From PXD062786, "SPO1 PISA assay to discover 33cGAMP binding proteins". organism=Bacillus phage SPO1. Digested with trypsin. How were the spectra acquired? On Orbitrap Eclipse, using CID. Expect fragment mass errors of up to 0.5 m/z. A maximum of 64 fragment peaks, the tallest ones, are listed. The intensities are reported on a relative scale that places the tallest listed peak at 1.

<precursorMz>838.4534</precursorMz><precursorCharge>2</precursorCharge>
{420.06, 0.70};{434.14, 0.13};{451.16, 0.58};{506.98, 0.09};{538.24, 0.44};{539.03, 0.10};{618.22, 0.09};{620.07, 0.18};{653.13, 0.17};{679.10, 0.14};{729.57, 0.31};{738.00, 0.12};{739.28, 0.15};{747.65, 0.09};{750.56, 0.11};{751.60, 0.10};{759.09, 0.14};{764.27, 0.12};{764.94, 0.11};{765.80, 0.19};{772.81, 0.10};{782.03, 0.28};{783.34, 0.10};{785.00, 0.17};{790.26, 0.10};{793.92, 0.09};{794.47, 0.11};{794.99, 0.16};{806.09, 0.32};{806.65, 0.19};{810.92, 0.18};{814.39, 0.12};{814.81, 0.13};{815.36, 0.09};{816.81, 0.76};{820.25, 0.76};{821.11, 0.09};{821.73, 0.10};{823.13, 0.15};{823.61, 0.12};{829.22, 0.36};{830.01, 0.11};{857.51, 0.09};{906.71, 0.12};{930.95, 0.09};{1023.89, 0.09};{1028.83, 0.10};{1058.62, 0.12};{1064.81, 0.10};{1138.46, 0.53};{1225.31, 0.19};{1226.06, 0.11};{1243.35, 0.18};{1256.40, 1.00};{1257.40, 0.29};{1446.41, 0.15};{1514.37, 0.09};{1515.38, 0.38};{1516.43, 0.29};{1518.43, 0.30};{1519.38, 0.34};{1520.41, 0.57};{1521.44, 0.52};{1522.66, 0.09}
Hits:
  [TMTpro]-DVEFVEDSK[TMTpro] - confident
Modifications: a TMTpro tag on the N-terminus and a TMTpro tag on K9
Elemental formula: C62[13C]14H120N12[15N]4O25
Explained intensity: 33%
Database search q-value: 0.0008
Labelled peaks:
{420.06, 0.70} "b1";{434.14, 0.13} "y1-NH3";{451.16, 0.58} "y1";{506.98, 0.09} "n/a";{538.24, 0.44} "y2";{539.03, 0.10} "n/a";{618.22, 0.09} "n/a";{620.07, 0.18} "n/a";{653.13, 0.17} "y3";{679.10, 0.14} "n/a";{729.57, 0.31} "n/a";{738.00, 0.12} "n/a";{739.28, 0.15} "n/a";{747.65, 0.09} "n/a";{750.56, 0.11} "n/a";{751.60, 0.10} "n/a";{759.09, 0.14} "n/a";{764.27, 0.12} "y4-H2O";{764.94, 0.11} "n/a";{765.80, 0.19} "n/a";{772.81, 0.10} "n/a";{782.03, 0.28} "y4";{783.34, 0.10} "n/a";{785.00, 0.17} "n/a";{790.26, 0.10} "n/a";{793.92, 0.09} "n/a";{794.47, 0.11} "n/a";{794.99, 0.16} "n/a";{806.09, 0.32} "n/a";{806.65, 0.19} "n/a";{810.92, 0.18} "n/a";{814.39, 0.12} "n/a";{814.81, 0.13} "n/a";{815.36, 0.09} "n/a";{816.81, 0.76} "n/a";{820.25, 0.76} "n/a";{821.11, 0.09} "n/a";{821.73, 0.10} "n/a";{823.13, 0.15} "n/a";{823.61, 0.12} "n/a";{829.22, 0.36} "prec-H2O(2+)";{830.01, 0.11} "n/a";{857.51, 0.09} "n/a";{906.71, 0.12} "n/a";{930.95, 0.09} "n/a";{1023.89, 0.09} "n/a";{1028.83, 0.10} "n/a";{1058.62, 0.12} "n/a";{1064.81, 0.10} "n/a";{1138.46, 0.53} "b7";{1225.31, 0.19} "b8";{1226.06, 0.11} "n/a";{1243.35, 0.18} "n/a";{1256.40, 1.00} "y8";{1257.40, 0.29} "y8 isotope";{1446.41, 0.15} "n/a";{1514.37, 0.09} "n/a";{1515.38, 0.38} "n/a";{1516.43, 0.29} "n/a";{1518.43, 0.30} "n/a";{1519.38, 0.34} "n/a";{1520.41, 0.57} "n/a";{1521.44, 0.52} "n/a";{1522.66, 0.09} "n/a"